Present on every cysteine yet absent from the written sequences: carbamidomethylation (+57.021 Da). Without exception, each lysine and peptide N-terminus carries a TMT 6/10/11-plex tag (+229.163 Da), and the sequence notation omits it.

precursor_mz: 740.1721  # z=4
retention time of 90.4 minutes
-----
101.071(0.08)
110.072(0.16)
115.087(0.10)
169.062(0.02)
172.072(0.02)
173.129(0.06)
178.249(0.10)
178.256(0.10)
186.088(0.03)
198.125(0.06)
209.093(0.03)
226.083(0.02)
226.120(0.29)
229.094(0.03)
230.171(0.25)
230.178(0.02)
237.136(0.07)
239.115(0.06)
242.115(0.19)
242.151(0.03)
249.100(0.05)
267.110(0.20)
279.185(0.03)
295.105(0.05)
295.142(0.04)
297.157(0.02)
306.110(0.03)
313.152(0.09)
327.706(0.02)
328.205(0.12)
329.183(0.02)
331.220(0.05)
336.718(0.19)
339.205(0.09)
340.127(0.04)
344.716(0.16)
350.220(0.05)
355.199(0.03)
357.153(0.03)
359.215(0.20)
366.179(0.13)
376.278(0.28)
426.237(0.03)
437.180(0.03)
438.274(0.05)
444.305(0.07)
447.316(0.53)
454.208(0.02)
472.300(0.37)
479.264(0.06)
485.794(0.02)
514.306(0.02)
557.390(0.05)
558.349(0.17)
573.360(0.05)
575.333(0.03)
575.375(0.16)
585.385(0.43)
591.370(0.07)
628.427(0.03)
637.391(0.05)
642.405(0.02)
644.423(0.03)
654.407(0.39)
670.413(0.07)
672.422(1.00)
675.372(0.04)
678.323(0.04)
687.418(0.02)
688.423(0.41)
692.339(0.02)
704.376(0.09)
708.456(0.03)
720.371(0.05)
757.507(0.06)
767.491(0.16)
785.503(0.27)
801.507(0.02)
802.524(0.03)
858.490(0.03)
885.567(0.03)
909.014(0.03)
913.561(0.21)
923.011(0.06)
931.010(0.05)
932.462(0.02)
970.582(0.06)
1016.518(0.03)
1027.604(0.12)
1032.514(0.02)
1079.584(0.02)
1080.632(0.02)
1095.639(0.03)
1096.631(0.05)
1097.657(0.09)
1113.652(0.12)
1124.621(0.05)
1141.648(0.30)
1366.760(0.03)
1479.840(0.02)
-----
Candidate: no reliable match
Neutral mass: 2956.659 Da

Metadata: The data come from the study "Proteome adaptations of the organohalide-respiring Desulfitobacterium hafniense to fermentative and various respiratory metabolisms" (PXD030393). In terms of species, the sample is from Desulfitobacterium hafniense DCB-2. The sample: strain: DCB-2; material: cells; extract: OFF-Gel peptide fraction; fraction: 05. The digesting enzyme was trypsin. For these measurements the instrument was Orbitrap Fusion Lumos and fragmentation was done by HCD.